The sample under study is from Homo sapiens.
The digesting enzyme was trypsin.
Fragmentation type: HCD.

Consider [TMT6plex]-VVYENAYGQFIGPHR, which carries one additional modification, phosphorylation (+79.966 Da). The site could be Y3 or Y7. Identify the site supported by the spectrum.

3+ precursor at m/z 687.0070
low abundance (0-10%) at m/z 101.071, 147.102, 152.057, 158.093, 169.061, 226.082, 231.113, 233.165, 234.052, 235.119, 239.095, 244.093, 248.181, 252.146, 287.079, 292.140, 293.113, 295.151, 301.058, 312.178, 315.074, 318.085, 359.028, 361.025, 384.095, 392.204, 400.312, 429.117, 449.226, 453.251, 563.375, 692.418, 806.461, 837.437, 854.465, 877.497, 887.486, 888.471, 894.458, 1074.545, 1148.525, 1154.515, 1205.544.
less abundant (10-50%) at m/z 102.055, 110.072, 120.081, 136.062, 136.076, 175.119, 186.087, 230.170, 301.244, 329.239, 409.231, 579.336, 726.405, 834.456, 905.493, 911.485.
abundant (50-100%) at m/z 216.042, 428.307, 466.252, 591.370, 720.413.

ion(s): b3 at 591.370, b4 at 720.413 and b5 at 834.456 | fits: Y7 | does not fit: Y3. Modification site Y7, peptide [TMT6plex]-VVYENAY[Phospho]GQFIGPHR.

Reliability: near certain
Fragment annotation: 101.071 [immonium Q], 102.055 [immonium E], 110.072 [immonium H], 120.081 [immonium F], 136.076 [immonium Y], 158.093 [y1-17], 175.119 [y1], 186.087 [internal NA], 216.042 [immonium Y(ph)], 226.082 [internal EN-18], 230.170 [tag ion], 235.119 [internal PH], 244.093 [internal EN], 287.079 [internal AY[Phospho]-28], 292.140 [internal GPH], 293.113 [internal YE], 295.151 [y2-17], 301.058 [internal Y[Phospho]G], 301.244 [a1], 312.178 [y2], 315.074 [internal AY[Phospho]], 329.239 [b1], 392.204 [y3-17], 400.312 [a2], 409.231 [y3], 428.307 [b2], 429.117 [internal NAY[Phospho]], 449.226 [y4-17], 466.252 [y4], 563.375 [a3], 579.336 [y5], 591.370 [b3], 692.418 [a4], 720.413 [b4], 726.405 [y6], 806.461 [a5], 834.456 [b5], 837.437 [y7-17], 854.465 [y7], 877.497 [a6], 887.486 [b6-18], 888.471 [b6-17], 894.458 [y8-17], 905.493 [b6], 911.485 [y8], 1148.525 [b7], 1154.515 [y9], 1205.544 [b8]